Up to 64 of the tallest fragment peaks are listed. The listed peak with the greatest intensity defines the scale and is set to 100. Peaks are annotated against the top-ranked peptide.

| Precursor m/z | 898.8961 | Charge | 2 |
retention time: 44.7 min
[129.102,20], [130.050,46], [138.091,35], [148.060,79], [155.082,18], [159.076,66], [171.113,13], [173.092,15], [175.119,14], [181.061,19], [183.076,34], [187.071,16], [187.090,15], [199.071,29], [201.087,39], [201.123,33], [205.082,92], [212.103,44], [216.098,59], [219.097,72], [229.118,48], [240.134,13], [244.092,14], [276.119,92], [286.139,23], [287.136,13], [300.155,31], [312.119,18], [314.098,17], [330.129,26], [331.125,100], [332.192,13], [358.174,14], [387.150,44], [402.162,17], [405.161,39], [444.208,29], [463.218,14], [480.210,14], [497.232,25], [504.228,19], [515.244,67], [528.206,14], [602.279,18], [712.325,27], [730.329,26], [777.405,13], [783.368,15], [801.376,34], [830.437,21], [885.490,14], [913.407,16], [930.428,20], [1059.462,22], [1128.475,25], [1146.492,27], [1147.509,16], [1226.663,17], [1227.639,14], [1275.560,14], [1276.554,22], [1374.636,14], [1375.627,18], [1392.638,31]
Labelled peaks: 148.060 is y1, 219.097 is y2, 405.161 is y3, 504.228 is y4, 216.098 is b2, 331.125 is b3, 444.208 is b4, 515.244 is b5, 602.279 is b6, 730.329 is b7, 801.376 is b8, 930.428 is b9, 1059.462 is b10, 1146.492 is b11, 1392.638 is b13, 130.050 is y1-H2O, 201.087 is y2-H2O, 387.150 is y3-H2O, 199.071 is b2-NH3, 314.098 is b3-NH3, 497.232 is b5-H2O, 712.325 is b7-H2O, 783.368 is b8-H2O, 1128.475 is b11-H2O, 1275.560 is b12-H2O, 159.076 is int AS, 201.123 is int DL-CO, 229.118 is int DL, 244.092 is int QD, 286.139 is int VE[Carbamidomethyl], 287.136 is int ASQ, 300.155 is int DLA, 312.119 is int AEE-H2O, 330.129 is int AEE, 358.174 is int ASQA, 463.218 is int ESFV, 1276.554 is b12-H2O isotope
Ranking:
- SQDLASQAEESFVE[Carbamidomethyl]AE [0.65]
- SQDLASQAEESFVEAE[Carbamidomethyl] [0.10]
The fragments leave the site open.
Observed mass: 1795.778 Da

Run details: Recorded for this sample: method: data-dependent acquisition. Cleaved with trypsin. Frag. method: HCD.